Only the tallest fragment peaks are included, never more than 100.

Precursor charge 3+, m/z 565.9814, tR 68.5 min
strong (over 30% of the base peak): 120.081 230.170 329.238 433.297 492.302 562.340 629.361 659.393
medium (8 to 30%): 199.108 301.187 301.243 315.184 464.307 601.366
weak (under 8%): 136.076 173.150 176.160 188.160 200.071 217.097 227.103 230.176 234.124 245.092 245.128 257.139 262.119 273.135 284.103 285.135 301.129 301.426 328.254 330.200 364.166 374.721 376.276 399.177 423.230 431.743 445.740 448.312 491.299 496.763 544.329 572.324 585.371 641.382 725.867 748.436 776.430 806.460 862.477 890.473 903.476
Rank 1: (tmt)-VYHFNFPEGK(tmt) (near certain, 99%)
Mods: a TMT 6/10/11-plex tag on the N-terminus and a TMT 6/10/11-plex tag on K10
Chemical formula: C76[13C]8H120N16[15N]2O19
Theoretical neutral mass: 1694.9186 Da
Error: +2.2 ppm
Bonds covered: 9 of 9
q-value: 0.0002
Protein: Semaphorin-7A (Sema7a, Q9QUR8)
Location: 92-101
Neutral mass: 1694.922 Da
Fragment assignments: 120.08 imm(F); 136.08 imm(Y); 199.11 internal-PE-CO; 227.10 internal-PE; 230.17 tag ion; 234.12 internal-FN-CO; 245.13 internal-FP; 257.14 internal-HF-CO; 262.12 internal-FN; 273.14 internal-YH-CO; 285.14 internal-HF; 301.13 internal-YH; 301.24 a1+; 315.18 b3++; 329.24 b1+; 330.20 y4++; 376.28 y1+; 399.18 internal-HFN; 433.30 y2+; 445.74 b5++; 464.31 a2+; 492.30 b2+; 544.33 y3-H2O+; 562.34 y3+; 601.37 a3+; 629.36 b3+; 641.38 y4-H2O+; 659.39 y4+; 748.44 a4+; 776.43 b4+; 806.46 y5+; 862.48 a5+; 890.47 b5+; 903.48 y6-NH3+

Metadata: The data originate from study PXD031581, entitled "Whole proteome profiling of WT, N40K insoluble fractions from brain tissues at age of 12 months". Sample organism: Mus musculus. Sample conditions: run type: fraction series; material: hippocampus; time: 12 months of age; extract: RIPA-insoluble fraction (8 M urea, 2% SDS); tmt mix: wild type and N40K transgenic; fraction: 25. Digestion: trypsin. Instrument = Q Exactive HF; fragmentation = HCD.